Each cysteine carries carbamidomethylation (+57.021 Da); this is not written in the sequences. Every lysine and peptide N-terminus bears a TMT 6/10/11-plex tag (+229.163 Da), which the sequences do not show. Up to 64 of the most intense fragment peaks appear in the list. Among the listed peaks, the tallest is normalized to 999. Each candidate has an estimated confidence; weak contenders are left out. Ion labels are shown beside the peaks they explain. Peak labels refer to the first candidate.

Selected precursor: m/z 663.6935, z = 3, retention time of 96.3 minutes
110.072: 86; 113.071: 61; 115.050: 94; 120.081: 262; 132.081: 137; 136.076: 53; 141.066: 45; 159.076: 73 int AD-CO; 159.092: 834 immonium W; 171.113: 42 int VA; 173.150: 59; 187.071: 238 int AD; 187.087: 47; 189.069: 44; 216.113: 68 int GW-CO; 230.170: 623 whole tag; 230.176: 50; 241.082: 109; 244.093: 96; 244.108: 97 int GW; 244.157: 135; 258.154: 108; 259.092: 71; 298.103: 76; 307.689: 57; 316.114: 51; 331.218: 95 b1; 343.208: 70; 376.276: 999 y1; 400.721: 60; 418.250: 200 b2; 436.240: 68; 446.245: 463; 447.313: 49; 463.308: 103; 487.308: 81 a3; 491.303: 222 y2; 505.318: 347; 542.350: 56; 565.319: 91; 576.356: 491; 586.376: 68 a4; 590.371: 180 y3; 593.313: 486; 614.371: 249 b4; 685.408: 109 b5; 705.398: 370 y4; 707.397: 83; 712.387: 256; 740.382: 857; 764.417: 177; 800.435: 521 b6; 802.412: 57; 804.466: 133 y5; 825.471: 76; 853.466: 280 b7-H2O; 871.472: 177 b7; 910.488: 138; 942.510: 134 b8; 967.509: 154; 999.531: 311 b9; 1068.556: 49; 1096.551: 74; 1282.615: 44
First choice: TSPVADAAGWVDVDK [0.99]
Mods: only the fixed ones
Chemical formula: C83[13C]8H143N19[15N]2O28
Theoretical neutral mass: 1988.0621 Da
Precursor error: -1.7 ppm
Matched intensity: 51%
Bond coverage: 13 of 14
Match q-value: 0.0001
From protein: Sulfide:quinone oxidoreductase, mitochondrial (SQOR, Q9Y6N5)
Location: 306-320
Organism: Homo sapiens
Measured neutral mass: 1988.059 Da
Another precursor seems to contribute: TDFFIGGEEGMAEK (3+), giving 446.245: b2; 505.318: y2; 576.356: y3; 593.313: b3; 707.397: y4; 740.382: b4; 764.417: y5; 910.488: b6; 967.509: b7; 1096.551: b8; 1282.615: b10

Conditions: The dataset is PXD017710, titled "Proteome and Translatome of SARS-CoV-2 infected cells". The sample is from Homo sapiens. Human cells were infected with SARS-CoV-2 and their proteome and translatome were profiled at 2, 6, 10 and 24 hours after infection. Samples were multiplexed with TMT labelling, with a bridge channel of control sample, and the pooled multiplex was fractionated by high-pH reversed-phase chromatography. The sample: run type: fraction series; material: cells; fraction: 3. Digestion was done with trypsin. The fragmentation method was HCD, and the measurements were made on Q Exactive HF.